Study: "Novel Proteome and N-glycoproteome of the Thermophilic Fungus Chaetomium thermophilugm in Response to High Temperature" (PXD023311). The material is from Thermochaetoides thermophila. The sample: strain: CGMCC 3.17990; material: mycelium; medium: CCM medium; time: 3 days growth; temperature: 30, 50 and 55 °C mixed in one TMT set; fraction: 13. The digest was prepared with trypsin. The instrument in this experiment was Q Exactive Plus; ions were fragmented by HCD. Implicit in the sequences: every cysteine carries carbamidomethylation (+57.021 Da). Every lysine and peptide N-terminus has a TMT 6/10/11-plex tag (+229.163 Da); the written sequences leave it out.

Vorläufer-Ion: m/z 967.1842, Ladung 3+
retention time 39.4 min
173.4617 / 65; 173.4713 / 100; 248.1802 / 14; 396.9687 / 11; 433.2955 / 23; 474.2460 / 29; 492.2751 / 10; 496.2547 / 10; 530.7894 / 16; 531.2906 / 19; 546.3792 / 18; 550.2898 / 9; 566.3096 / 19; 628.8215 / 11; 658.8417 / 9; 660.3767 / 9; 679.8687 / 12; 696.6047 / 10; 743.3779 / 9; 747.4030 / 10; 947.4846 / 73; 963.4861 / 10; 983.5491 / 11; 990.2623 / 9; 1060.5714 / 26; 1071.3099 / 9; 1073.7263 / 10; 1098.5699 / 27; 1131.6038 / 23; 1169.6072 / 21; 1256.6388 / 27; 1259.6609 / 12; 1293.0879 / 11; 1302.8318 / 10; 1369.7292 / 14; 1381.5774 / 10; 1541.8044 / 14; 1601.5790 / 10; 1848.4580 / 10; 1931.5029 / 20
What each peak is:
ion	m/z
y2	433.2955
y7²⁺	492.2751
y3	546.3792
y10²⁺	628.8215
b4	660.3767
b5	747.4030
b7	947.4846
y7	983.5491
b8	1060.5714
y8	1098.5699
b9	1131.6038
y9	1169.6072
y10	1256.6388
b10	1259.6609
y11	1369.7292
y13	1541.8044
Putative peptide: DITTSAEIAQVATISAN[+0.9840]GDQHIGK
Confidence in the match: 99%
PTMs: deamidation on N17 | Molecular formula: C118[13C]8H209N31[15N]2O44 | Calculated mass: 2898.5340 Da | Bond coverage: 14 of 23 | Protein: Mitochondrial heat shock protein 60-like protein (CTHT_0006080, G0RYB3) | Protein positions: 163-186